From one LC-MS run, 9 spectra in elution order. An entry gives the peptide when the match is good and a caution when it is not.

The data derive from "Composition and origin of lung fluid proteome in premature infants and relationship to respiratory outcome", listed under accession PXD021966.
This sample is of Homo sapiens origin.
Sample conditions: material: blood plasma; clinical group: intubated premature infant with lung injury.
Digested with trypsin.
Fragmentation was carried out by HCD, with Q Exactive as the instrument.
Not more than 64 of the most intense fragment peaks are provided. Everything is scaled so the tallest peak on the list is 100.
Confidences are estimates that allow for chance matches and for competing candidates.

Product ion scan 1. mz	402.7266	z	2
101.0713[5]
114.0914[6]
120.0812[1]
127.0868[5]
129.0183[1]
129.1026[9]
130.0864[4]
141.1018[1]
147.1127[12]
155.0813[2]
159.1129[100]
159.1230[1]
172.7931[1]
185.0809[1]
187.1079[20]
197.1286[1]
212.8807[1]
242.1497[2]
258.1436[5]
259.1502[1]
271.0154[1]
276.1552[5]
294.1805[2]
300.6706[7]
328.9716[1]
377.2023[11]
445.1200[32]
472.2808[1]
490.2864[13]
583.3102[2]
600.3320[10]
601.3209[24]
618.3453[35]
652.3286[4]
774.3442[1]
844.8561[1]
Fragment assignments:
m/z 147.1127: y1 +K
m/z 276.1552: y2 +E
m/z 377.2023: y3 +T
m/z 490.2864: y4 +L
m/z 618.3453: y5 +Q
m/z 187.1079: b2 +SV
m/z 129.1026: y1-18
m/z 130.0864: y1-17
m/z 258.1436: y2-18
m/z 472.2808: y4-18
m/z 600.3320: y5-18
m/z 601.3209: y5-17
m/z 300.6706: y5-18^2
m/z 159.1129: a2
m/z 242.1497: internal QL
m/z 101.0713: Q immonium
Top candidate: SVQLTEK (confidence 0.99)
Mods: none; Precursor mass error: -0.3 ppm; Intensity explained: 79%; Source protein: Complement C3 (C3, P01024); Order taken from the database: S1-V2

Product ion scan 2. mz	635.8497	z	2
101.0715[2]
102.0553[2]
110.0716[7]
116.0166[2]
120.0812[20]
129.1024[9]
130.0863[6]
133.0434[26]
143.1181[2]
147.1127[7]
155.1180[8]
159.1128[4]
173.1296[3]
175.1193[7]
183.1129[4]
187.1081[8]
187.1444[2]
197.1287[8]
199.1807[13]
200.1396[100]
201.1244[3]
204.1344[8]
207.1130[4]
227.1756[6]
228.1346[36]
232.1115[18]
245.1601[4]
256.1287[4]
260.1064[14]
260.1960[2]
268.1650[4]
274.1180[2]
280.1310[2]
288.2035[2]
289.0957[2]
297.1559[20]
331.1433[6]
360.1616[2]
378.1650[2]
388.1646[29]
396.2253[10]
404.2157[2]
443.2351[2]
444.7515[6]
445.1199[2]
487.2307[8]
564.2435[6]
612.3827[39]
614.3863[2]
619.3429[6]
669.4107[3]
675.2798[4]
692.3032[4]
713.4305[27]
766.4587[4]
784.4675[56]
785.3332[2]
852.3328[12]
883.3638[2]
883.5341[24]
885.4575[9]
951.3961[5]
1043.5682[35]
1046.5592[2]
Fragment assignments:
m/z 175.1193: y1 +R
m/z 288.2035: y2 +L
m/z 612.3827: y5 +PVQ
m/z 713.4305: y6 +T
m/z 784.4675: y7 +A
m/z 883.5341: y8 +V
m/z 1043.5682: y9 +C(cam)
m/z 228.1346: b2 +(cam)-GL
m/z 388.1646: b3 +C(cam)
m/z 487.2307: b4 +V
m/z 766.4587: y7-18
m/z 200.1396: a2
m/z 197.1287: internal PV
m/z 232.1115: internal C(cam)V-28
m/z 260.1064: internal C(cam)V
m/z 331.1433: internal C(cam)VA
m/z 101.0715: Q immonium
m/z 133.0434: C(cam) immonium
Top candidate: (cam)-GLC(cam)VATPVQLR (confidence 0.65)

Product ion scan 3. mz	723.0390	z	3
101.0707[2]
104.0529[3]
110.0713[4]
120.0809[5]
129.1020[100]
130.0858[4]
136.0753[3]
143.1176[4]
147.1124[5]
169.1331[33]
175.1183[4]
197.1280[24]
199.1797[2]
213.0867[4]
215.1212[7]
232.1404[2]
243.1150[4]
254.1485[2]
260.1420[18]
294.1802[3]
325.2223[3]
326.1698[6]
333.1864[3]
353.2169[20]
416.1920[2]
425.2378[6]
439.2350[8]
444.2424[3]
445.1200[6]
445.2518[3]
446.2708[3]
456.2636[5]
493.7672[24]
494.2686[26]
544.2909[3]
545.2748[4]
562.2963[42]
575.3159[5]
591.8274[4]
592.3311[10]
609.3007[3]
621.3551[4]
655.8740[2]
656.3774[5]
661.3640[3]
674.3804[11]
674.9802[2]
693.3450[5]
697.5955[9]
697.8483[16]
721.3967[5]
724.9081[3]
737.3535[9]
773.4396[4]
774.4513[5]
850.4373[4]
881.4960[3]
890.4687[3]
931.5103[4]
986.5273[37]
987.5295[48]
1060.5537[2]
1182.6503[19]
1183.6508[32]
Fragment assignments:
m/z 175.1183: y1 +R
m/z 232.1404: y2 +G
m/z 333.1864: y3 +T
m/z 446.2708: y4 +L
m/z 575.3159: y5 +E
m/z 674.3804: y6 +V
m/z 773.4396: y7 +V
m/z 931.5103: y9 +GT
m/z 1060.5537: y10 +E
m/z 609.3007: b5
m/z 737.3535: b6 +Q
m/z 850.4373: b7 +I
m/z 656.3774: y6-18
m/z 545.2748: b9-18^2
m/z 143.1176: a1
m/z 101.0707: Q immonium
m/z 110.0713: H immonium
Top candidate: (cam)-LHTEAQIQEEGTVVELTGR (confidence 0.30) / LH(cam)TEAQIQEEGTVVELTGR (confidence 0.05)
The site of the modification is ambiguous.

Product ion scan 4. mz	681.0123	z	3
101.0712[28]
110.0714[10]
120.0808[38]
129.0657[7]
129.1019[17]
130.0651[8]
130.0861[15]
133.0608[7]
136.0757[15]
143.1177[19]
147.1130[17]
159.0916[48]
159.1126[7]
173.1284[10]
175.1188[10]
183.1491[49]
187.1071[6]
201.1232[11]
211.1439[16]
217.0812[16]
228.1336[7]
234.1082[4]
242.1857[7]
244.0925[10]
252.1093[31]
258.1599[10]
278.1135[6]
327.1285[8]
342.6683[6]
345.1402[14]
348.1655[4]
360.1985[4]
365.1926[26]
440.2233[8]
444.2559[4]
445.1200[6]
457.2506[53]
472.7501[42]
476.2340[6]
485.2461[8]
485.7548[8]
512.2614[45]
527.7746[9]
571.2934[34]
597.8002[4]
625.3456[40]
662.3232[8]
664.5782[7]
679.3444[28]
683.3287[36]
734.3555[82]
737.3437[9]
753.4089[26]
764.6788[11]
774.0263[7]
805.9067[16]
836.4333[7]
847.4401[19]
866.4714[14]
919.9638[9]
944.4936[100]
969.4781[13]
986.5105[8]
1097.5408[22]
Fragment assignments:
m/z 175.1188: y1 +R
m/z 360.1985: y3 +GQ
m/z 457.2506: y4 +P
m/z 571.2934: y5 +N
m/z 734.3555: y6 +Y
m/z 847.4401: y7 +I
m/z 944.4936: y8 +P
m/z 472.7501: y8^2
m/z 252.1093: b2 +(cam)-GH
m/z 365.1926: b3 +L
m/z 512.2614: b4 +F
m/z 625.3456: b5 +L
m/z 753.4089: b6 +Q
m/z 969.4781: b8 +TD
m/z 485.2461: b8^2
m/z 1097.5408: b9 +Q
m/z 597.8002: b10^2 +P
m/z 440.2233: y4-17
m/z 836.4333: b7-18
m/z 476.2340: b8-18^2
m/z 183.1491: internal PI-28
m/z 211.1439: internal PI
m/z 217.0812: internal TD
m/z 244.0925: internal DQ
m/z 278.1135: internal YN
m/z 327.1285: internal QTD-18
m/z 345.1402: internal QTD
m/z 101.0712: Q immonium
m/z 110.0714: H immonium
m/z 120.0808: F immonium
m/z 136.0757: Y immonium
Top candidate: (cam)-GHLFLQTDQPIYNPGQR (confidence 0.40) / GH(cam)LFLQTDQPIYNPGQR (confidence 0.35)
The site of the modification is ambiguous.

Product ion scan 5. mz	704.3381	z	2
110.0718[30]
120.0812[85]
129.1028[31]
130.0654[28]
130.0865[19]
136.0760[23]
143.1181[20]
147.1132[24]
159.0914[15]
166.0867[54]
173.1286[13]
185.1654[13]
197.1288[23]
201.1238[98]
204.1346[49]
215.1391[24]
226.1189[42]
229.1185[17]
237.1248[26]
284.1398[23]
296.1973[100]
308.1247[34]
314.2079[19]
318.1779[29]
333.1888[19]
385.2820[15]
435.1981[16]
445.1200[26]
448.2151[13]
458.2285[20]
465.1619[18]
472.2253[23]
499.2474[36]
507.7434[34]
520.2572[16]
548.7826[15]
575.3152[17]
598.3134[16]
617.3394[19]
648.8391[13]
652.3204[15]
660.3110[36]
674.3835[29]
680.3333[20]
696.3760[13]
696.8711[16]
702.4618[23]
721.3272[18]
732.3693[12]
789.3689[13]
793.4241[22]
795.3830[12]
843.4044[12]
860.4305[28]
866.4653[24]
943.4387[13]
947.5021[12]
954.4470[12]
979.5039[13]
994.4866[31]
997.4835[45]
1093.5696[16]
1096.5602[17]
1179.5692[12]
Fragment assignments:
m/z 166.0867: y1 +F
m/z 237.1248: y2 +A
m/z 520.2572: y4 +PW
m/z 954.4470: y8
m/z 1179.5692: y10 +PQ
m/z 229.1185: b2 +DI
m/z 201.1238: a2
m/z 435.1981: internal PHAE
m/z 660.3110: internal PQPHAE
m/z 110.0718: H immonium
m/z 120.0812: F immonium
m/z 159.0914: W immonium
Top candidate: DIPQPHAEPWAF (confidence 0.60)

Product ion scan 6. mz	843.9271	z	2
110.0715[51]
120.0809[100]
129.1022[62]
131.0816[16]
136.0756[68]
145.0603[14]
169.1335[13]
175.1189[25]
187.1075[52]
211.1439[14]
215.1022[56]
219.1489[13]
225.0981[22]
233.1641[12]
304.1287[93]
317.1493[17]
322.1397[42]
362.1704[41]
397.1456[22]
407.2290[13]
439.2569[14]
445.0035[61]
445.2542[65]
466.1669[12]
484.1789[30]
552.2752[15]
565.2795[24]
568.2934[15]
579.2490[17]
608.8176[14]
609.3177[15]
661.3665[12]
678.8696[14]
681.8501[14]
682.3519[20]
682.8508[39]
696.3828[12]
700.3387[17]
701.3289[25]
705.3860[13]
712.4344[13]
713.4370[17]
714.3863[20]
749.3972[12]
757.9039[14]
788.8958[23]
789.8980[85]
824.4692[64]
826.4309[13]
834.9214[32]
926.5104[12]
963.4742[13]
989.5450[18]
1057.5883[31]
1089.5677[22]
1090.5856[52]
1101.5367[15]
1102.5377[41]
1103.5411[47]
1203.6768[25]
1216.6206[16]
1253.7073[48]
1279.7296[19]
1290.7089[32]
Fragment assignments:
m/z 175.1189: y1 +R
m/z 661.3665: y5
m/z 989.5450: y8 +TNI
m/z 1090.5856: y9 +T
m/z 1203.6768: y10 +L
m/z 1290.7089: y11 +S
m/z 714.3863: y12^2 +H
m/z 757.9039: y13^2 +S
m/z 397.1456: b3 +D(cam)SH
m/z 484.1789: b4 +S
m/z 705.3860: y12-18^2
m/z 749.3972: y13-17^2
m/z 466.1669: b4-18
m/z 579.2490: b5-18
m/z 145.0603: a1
m/z 834.9214: p-18^2
m/z 110.0715: H immonium
Top candidate: D(cam)SHSLTTNIMEILR (confidence 0.65) / (cam)-DSHSLTTNIMEILR (confidence 0.20)
The site of the modification is ambiguous.
Source protein: Fibrinogen alpha chain (FGA, P02671)

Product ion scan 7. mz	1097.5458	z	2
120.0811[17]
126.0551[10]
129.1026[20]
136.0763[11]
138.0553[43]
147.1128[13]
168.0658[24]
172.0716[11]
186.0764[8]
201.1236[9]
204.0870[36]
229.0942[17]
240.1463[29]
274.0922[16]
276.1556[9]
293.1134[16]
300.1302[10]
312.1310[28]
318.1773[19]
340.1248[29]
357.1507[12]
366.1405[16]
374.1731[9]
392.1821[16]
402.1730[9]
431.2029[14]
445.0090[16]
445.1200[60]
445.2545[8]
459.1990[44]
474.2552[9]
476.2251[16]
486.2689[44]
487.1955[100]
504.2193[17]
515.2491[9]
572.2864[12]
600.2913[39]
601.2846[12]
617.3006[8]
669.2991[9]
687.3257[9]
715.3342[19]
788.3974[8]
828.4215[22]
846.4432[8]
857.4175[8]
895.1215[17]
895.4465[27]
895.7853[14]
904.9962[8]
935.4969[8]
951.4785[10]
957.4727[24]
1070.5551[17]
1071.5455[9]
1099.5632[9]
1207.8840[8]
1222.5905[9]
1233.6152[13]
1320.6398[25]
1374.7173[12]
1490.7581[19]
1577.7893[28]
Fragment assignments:
m/z 147.1128: y1 +K
m/z 318.1773: y3 +GN
m/z 486.2689: y5 +PA
m/z 715.3342: y7 +DN
m/z 828.4215: y8 +L
m/z 957.4727: y9 +E
m/z 1070.5551: y10 +L
m/z 1233.6152: y11 +Y
m/z 1320.6398: y12 +S
m/z 1490.7581: y14 +GL
m/z 1577.7893: y15 +S
m/z 172.0716: b2 +(cam)-GG
m/z 229.0942: b3 +G
m/z 300.1302: b4 +A
m/z 357.1507: b5 +G
m/z 504.2193: b6 +F
m/z 617.3006: b7 +I
m/z 129.1026: y1-18
m/z 476.2251: a6
m/z 120.0811: F immonium
m/z 136.0763: Y immonium
Top candidate: (cam)-GGGAGFISGLSYLELDNPAGNK (confidence 0.45)

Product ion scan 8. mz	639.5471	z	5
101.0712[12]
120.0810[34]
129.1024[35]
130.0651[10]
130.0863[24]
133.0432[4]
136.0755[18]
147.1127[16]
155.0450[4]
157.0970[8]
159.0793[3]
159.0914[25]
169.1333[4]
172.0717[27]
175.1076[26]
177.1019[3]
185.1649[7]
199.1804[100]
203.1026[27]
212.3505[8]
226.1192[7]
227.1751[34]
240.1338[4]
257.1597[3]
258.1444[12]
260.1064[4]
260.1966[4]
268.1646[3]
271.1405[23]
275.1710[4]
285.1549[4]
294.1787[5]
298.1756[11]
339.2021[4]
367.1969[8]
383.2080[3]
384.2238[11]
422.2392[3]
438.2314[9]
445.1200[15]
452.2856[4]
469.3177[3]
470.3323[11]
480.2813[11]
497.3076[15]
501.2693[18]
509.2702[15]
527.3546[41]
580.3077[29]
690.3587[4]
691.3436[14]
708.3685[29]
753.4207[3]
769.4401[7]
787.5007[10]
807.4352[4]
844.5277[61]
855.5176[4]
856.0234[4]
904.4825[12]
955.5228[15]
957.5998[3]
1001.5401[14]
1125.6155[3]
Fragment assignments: no ion series assigned
Top candidate: not identified

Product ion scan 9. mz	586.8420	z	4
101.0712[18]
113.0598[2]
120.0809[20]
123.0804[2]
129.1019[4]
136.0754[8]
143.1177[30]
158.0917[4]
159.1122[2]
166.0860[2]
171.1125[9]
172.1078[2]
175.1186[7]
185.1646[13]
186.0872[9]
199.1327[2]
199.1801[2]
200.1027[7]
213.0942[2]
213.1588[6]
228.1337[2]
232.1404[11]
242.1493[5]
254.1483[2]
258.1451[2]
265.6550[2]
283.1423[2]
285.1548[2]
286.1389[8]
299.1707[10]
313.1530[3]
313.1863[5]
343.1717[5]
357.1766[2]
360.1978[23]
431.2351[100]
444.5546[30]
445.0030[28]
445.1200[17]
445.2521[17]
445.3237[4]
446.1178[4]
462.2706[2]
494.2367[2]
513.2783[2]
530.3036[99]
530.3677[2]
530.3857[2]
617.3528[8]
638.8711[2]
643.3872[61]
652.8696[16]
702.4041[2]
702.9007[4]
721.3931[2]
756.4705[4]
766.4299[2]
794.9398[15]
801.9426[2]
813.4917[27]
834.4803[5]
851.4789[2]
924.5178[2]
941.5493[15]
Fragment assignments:
m/z 175.1186: y1 +R
m/z 232.1404: y2 +G
m/z 360.1978: y3 +Q
m/z 431.2351: y4 +A
m/z 530.3036: y5 +V
m/z 265.6550: y5^2
m/z 643.3872: y6 +L
m/z 756.4705: y7 +L
m/z 813.4917: y8 +G
m/z 941.5493: y9 +Q
m/z 171.1125: b1 +(cam)-L
m/z 286.1389: b2 +D
m/z 357.1766: b3 +A
m/z 494.2367: b4 +H
m/z 721.3931: b6 +KV
m/z 834.4803: b7 +L
m/z 617.3528: b11^2
m/z 652.8696: b12^2 +A
m/z 702.4041: b13^2 +V
m/z 766.4299: b14^2 +Q
m/z 794.9398: b15^2 +G
m/z 851.4789: b16^2 +L
m/z 158.0917: y1-17
m/z 343.1717: y3-17
m/z 513.2783: y5-17
m/z 924.5178: y9-17
m/z 143.1177: a1
m/z 258.1451: a2
m/z 172.1078: internal QA-28
m/z 185.1646: internal VL-28
m/z 186.0872: internal QG
m/z 200.1027: internal QA
m/z 213.1588: internal VL
m/z 228.1337: internal VQ
m/z 242.1493: internal LQ
m/z 285.1548: internal VQG
m/z 299.1707: internal QAV
m/z 313.1863: internal ALQ
m/z 101.0712: Q immonium
m/z 702.9007: b13^2 iso1
Top candidate: (cam)-LDAHKVLSALQAVQGLLVAQGR (confidence 0.85)
Mods: carbamidomethylation on the N-terminus; Precursor mass error: +0.1 ppm; Intensity explained: 77%; Source protein: Angiotensinogen (AGT, P01019); Order taken from the database: K5-V6, S8-Q11